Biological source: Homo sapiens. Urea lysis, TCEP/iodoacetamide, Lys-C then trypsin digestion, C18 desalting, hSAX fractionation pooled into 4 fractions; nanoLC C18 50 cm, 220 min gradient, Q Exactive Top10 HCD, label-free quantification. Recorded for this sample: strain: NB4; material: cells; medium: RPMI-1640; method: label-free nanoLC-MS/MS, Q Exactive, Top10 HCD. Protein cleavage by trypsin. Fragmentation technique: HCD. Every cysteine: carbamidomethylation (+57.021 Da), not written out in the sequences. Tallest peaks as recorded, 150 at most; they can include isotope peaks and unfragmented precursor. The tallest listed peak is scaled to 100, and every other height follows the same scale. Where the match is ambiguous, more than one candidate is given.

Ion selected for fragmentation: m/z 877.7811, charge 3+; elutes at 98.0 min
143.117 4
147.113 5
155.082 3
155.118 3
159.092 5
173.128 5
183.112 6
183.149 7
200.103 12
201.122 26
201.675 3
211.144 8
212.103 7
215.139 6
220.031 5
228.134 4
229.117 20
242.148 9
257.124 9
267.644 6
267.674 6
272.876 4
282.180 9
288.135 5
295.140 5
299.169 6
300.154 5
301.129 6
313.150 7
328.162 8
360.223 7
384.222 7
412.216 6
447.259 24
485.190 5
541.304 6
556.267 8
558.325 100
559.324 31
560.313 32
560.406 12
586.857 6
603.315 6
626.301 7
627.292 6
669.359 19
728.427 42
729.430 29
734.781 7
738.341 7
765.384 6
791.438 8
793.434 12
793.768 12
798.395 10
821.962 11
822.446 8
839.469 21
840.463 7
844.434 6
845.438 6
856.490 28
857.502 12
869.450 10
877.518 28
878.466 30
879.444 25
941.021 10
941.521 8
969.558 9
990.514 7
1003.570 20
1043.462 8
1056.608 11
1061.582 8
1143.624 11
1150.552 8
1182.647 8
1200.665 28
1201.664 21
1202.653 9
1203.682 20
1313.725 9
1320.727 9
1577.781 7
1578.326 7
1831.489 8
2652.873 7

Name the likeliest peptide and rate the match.
1. DIAQQLQ[+0.9840]ATCTSLGSSIQGLPTNVK	0.98

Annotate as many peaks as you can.
y1 147.113
int LP-CO 183.149
int AQ 200.103
a2 201.122
int LP 211.144
b2 229.117
int QL 242.148
int QQ 257.124
int PTN-H2O 295.140
int IQG 299.169
b3 300.154
int PTN 313.150
int AQQ 328.162
y3 360.223
int PTNV 412.216
y5-NH3 541.304
b5 556.267
y5 558.325
y5+i 559.324
b6 669.359
y7 728.427
y7+i 729.430
b7 798.395
y8-NH3 839.469
y8 856.490
b8 869.450
y9 969.558
y10 1056.608
y11 1143.624
y12-H2O 1182.647
y12 1200.665
y12+i 1201.664
y13 1313.725

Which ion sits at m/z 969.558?
The signal at m/z 969.558 is annotated y9: the last 9 residues (IQGLPTNVK), charge 1+.

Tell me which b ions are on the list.
b2, b3, b5, b6, b7 and b8.

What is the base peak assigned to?
m/z 558.325 represents y5, namely the last 5 residues (PTNVK), charge 1+.

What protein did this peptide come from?
Perilipin-3 (PLIN3, O60664), residues 332 to 356.